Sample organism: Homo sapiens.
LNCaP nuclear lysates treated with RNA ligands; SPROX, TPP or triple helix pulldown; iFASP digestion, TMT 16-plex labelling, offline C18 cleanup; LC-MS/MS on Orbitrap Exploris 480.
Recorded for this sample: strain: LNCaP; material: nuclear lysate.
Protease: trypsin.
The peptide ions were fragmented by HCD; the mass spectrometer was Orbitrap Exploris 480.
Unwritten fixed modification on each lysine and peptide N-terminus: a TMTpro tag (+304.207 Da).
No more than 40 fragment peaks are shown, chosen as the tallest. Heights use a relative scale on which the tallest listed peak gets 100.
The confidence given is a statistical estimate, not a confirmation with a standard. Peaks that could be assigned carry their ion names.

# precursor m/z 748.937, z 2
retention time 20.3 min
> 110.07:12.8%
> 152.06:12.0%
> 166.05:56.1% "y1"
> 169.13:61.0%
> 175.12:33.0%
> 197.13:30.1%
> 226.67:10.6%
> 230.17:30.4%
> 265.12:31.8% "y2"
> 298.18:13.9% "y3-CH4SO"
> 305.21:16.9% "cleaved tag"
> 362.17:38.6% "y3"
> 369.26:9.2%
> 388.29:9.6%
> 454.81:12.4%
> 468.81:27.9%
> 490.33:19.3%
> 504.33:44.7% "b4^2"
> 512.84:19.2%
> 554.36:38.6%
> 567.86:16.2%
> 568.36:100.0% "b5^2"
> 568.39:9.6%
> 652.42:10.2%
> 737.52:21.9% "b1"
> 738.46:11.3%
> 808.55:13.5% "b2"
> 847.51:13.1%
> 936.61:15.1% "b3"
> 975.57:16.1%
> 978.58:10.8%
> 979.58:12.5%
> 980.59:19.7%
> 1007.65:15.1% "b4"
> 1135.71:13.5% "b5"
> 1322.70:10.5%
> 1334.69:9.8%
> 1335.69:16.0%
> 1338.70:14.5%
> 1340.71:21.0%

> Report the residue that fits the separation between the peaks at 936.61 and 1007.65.
The residue mass of alanine (A) is 71.04, which matches the gap of 71.04.

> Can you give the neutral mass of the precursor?
Evaluating 2 × (m/z − 1.00728) gives 1495.859 Da.

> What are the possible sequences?
* KAQAQPVM[Oxidation] - confident

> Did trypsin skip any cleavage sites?
n = 1; after K1.

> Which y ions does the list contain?
y1, y2 and y3.

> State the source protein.
ATP synthase peripheral stalk subunit b, mitochondrial (ATP5PB, P24539), residues 249 to 256.